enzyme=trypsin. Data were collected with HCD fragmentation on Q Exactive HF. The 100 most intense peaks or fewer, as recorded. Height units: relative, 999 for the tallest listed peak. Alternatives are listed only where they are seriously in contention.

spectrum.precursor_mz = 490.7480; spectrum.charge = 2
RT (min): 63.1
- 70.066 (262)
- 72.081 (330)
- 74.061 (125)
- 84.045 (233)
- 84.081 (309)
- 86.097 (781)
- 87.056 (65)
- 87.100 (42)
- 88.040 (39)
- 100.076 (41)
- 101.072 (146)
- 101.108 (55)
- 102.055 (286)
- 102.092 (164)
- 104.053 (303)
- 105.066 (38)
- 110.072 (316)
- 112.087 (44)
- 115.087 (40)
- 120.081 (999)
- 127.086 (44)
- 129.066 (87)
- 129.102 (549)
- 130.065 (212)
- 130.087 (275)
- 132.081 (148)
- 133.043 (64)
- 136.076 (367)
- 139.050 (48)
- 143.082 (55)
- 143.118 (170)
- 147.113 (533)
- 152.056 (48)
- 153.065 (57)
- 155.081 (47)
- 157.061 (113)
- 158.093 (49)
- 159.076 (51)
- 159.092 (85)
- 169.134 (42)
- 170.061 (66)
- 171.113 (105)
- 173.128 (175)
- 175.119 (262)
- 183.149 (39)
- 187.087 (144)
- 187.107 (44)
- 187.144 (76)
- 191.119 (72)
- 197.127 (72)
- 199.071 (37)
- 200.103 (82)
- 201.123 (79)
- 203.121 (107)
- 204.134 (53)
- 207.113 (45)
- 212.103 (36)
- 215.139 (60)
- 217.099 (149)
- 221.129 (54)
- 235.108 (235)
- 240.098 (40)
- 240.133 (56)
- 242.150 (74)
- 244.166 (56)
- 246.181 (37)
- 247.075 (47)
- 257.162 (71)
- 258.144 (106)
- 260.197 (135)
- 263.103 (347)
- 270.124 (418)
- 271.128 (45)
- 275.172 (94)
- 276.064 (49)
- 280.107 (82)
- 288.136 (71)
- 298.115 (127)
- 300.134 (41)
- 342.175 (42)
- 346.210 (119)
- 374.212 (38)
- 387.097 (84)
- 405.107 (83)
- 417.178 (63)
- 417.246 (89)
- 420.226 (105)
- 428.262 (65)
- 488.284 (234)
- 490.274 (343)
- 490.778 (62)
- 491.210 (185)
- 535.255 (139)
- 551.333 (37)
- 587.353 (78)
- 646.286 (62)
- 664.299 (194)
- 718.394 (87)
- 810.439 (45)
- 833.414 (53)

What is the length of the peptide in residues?
9 amino acid residues.

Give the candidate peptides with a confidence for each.
FDMVAAAQK
Conf.: 0.99
Runners-up: none close

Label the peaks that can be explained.
  72.081 Imm-V
  84.045 Imm-Q-NH3
  84.081 Imm-K-NH3
  88.040 Imm-D
  101.072 Imm-Q
  101.108 Imm-K
  104.053 Imm-M
  120.081 Imm-F
  129.102 y(1)-H2O
  130.087 y(1)-NH3
  147.113 y(1)
  235.108 a(2)
  242.150 internal VAA
  257.162 y(2)-H2O
  258.144 y(2)-NH3
  263.103 b(2)
  275.172 y(2)
  342.175 internal AAAQ
  346.210 y(3)
  417.178 internal DMVA
  417.246 y(4)
  488.284 y(5)
  587.353 y(6)
  718.394 y(7)
  833.414 y(8)